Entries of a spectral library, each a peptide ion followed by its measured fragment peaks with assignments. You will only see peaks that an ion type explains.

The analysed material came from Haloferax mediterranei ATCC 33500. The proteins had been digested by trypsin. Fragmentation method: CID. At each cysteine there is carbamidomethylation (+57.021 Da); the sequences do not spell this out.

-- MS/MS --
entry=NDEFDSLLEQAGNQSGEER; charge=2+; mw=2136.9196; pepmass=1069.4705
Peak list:
1. (175.119, 80) <y1>
2. (230.080, 41) <b2>
3. (304.156, 20) <y2>
4. (359.114, 39) <b3>
5. (490.220, 25) <y4>
6. (506.180, 28) <b4>
7. (577.267, 25) <y5>
8. (621.215, 30) <b5>
9. (691.233, 42) <b6-NH3>
10. (705.320, 18) <y6>
11. (715.852, 31) <y13++>
12. (759.366, 86) <y14++>
13. (819.351, 17) <y7>
14. (821.335, 28) <b7>
15. (876.367, 58) <y8>
16. (934.417, 37) <b8>
17. (947.414, 73) <y9>
18. (1060.952, 100) <p-NH3++>
19. (1063.464, 48) <b9>
20. (1075.476, 75) <y10>
21. (1191.501, 21) <b10>
22. (1204.520, 52) <y11>
23. (1262.564, 28) <b11>
24. (1317.602, 25) <y12>
Certainty: firm